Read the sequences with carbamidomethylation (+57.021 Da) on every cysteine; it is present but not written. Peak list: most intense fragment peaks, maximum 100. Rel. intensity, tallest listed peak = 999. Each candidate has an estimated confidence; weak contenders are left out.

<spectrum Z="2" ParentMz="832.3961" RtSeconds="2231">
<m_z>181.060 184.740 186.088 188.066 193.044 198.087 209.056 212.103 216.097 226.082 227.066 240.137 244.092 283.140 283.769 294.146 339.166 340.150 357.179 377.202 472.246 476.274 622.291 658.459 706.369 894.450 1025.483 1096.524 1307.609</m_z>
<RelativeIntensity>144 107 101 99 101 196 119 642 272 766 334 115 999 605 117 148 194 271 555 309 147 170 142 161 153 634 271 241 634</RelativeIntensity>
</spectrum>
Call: QDLPNAMSTTEVTEK
Est. probability: 99%
Modified residues: none
Theoretical neutral mass: 1662.7771 Da
Protein match: ADP-ribosylation factor (LMXM_30_2790, E9B278)
Protein positions: 124-138
Assignments: 244.09 is b2+, 226.08 is b2-H2O+, 212.10 is internal PN, 1307.61 is y12+, 894.45 is y8+, 283.14 is internal PNA, 357.18 is b3+, 227.07 is b2-NH3+, 377.20 is y3+, 216.10 is a2+, 340.15 is b3-NH3+, 1025.48 is y9+, 1096.52 is y10+, 339.17 is b3-H2O+, 476.27 is y4+, 706.37 is y6+, 622.29 is b6-NH3+, 186.09 is internal NA

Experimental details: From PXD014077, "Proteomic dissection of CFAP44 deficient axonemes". The sample derives from Leishmania mexicana MHOM/GT/2001/U1103. Experimental condition: strain: MHOM/GT/2001/U1103 Cas9 T7; material: flagellar skeletons (axonemes) of promastigotes; genotype: parental (Cas9 T7); extract: detergent- and salt-insoluble flagellar skeleton fraction. The peptides result from digestion with trypsin. MS instrument: Q Exactive | fragmentation: HCD.